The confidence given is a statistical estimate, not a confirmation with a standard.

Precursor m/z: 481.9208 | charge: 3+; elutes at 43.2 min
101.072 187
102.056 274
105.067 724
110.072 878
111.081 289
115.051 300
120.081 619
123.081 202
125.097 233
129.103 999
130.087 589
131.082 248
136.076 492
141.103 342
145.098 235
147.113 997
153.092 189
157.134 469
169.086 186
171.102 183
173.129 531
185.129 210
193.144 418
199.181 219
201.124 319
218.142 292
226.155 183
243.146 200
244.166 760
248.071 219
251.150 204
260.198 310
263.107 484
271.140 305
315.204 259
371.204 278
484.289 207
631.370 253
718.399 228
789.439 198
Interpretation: SC(+57.02)EK(+114.04)IHFIAPK (90%)
Mods: carbamidomethylation on C2 and a diglycine remnant of ubiquitin on K4; Formula: C64H102N18O18S; Bond coverage: 4 of 10; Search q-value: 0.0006; From protein: Proteasome subunit beta type-10 (PSMB10, P40306); Residues: 69-79; Taxon: Homo sapiens
Identified fragments:
102.056  imm. E
110.072  imm. H
120.081  imm. F
129.103  y_1-H2O
130.087  y_1-NH3
147.113  y_1
226.155  y_2-H2O
244.166  y_2
248.071  b_2
315.204  y_3

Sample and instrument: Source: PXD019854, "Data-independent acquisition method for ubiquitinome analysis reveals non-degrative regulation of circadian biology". Sampled organism(s): Homo sapiens. Protease used: trypsin. Instrument used: Q Exactive. Fragmentation used: HCD.